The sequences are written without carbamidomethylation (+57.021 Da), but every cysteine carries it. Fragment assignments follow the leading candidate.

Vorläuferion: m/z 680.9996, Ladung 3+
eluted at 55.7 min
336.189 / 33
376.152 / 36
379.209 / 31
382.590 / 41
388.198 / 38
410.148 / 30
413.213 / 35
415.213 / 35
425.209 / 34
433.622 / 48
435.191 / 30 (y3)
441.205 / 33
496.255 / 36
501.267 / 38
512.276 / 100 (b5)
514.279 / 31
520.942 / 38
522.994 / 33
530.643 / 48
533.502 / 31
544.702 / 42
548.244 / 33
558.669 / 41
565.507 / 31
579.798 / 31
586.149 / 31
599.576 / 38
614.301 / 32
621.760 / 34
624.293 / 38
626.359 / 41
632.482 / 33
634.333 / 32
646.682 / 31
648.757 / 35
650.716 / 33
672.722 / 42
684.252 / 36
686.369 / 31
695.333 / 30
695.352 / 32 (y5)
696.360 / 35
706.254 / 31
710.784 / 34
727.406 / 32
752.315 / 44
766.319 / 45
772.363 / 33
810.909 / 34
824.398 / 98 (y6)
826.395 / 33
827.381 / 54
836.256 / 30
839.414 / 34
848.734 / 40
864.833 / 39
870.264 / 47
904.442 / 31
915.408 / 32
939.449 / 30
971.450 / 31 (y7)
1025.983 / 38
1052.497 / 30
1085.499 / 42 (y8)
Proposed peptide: IVANNITETNFEFLCQK
Est. probability: 90%
Not ruled out: n/a
Mods: only the fixed ones | Formula: C90H141N23O29S | Explained intensity: 14% | Backbone bonds with an ion: 6 of 16 | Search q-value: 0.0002

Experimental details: The proteins had been digested by trypsin. MS used: timsTOF Pro.